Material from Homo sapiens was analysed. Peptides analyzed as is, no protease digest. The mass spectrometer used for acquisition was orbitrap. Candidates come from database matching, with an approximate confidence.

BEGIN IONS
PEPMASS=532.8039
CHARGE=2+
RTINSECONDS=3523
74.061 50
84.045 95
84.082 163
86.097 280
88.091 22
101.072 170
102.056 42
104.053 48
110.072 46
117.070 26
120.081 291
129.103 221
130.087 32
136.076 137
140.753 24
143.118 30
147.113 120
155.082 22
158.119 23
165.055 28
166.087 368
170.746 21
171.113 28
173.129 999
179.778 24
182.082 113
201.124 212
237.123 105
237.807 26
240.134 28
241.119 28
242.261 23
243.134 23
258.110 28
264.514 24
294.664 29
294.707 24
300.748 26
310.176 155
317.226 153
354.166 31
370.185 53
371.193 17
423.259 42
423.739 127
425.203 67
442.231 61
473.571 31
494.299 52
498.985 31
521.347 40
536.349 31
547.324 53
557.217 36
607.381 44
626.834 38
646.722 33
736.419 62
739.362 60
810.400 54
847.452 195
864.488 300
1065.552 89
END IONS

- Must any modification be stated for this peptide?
  No, none.

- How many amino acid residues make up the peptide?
  Residue count: 9.

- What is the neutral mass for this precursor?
  Using (m/z − 1.00728) × 2, the mass is 1063.593 Da.

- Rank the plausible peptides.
  TVQELAIYK (prob. 99%)

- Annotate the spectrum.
    74.061 a1+
  84.045 Imm-E-H2O
  84.082 Imm-K-NH3
  86.097 Imm-L/I
  101.072 Imm-Q
  102.056 Imm-E
  129.103 y1-H2O+
  130.087 y1-NH3+
  136.076 Imm-Y
  147.113 y1+
  173.129 a2+
  201.124 b2+
  243.134 int EL
  258.110 int QE
  310.176 y2+
  371.193 int QEL
  423.259 y3+
  423.739 y7-H2O++
  442.231 int QELA
  494.299 y4+
  607.381 y5+
  736.419 y6+
  847.452 y7-NH3+
  864.488 y7+

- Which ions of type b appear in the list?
  b2.

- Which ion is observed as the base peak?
  m/z 173.129 represents a2+, namely the first 2 residues (TV), charge 1+, minus CO.

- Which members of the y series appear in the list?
  y1, y2, y3, y4, y5, y6 and y7.